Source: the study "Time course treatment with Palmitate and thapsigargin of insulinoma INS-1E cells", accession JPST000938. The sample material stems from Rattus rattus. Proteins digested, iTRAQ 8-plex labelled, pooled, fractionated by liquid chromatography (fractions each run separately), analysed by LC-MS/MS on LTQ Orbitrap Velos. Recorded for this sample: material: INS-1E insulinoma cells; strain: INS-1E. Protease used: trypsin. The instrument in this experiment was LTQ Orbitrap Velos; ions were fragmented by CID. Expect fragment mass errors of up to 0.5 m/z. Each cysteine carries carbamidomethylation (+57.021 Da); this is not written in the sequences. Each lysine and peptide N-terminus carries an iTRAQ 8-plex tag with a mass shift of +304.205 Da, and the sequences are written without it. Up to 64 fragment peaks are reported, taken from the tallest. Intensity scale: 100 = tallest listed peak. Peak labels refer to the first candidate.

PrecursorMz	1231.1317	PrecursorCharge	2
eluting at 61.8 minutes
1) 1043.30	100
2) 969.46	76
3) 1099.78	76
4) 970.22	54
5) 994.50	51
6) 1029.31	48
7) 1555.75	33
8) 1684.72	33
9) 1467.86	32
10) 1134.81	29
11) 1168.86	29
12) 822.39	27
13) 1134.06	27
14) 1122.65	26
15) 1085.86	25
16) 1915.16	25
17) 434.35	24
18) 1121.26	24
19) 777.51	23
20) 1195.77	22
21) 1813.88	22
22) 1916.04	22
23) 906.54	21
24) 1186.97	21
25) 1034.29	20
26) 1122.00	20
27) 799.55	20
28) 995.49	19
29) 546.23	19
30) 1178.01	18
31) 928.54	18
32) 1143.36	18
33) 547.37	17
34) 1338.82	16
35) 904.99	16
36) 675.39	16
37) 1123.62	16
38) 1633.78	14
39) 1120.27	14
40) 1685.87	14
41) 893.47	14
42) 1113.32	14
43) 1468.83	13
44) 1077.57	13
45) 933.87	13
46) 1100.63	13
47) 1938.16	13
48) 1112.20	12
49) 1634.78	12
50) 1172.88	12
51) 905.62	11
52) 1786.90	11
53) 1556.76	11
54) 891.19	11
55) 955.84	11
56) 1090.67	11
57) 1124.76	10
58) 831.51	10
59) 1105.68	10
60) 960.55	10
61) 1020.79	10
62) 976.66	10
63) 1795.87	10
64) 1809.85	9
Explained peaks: 434.35: b_1, 547.37: b_2, 675.39: y_6, 777.51: b_4, 822.39: y_7, 893.47: y_8, 906.54: b_5, 969.46: b_11²⁺, 994.50: y_9, 995.49: y_9 13C, 1043.30: b_12²⁺, 1099.78: b_13²⁺, 1143.36: b_14²⁺, 1338.82: b_6, 1467.86: b_7, 1468.83: b_7 13C, 1555.75: y_11, 1556.76: y_11 13C, 1684.72: y_12, 1685.87: y_12 13C, 1786.90: b_10, 1795.87: y_13-H2O, 1813.88: y_13, 1938.16: b_11
Match: ELTEEKETAFEFLSSA with a sodium ion in place of a proton (+21.982 Da); the site is not settled - probable, 90%
Protein: Malate dehydrogenase, cytoplasmic (Mdh1, O88989); Location: 319-334; Observed mass: 2460.249 Da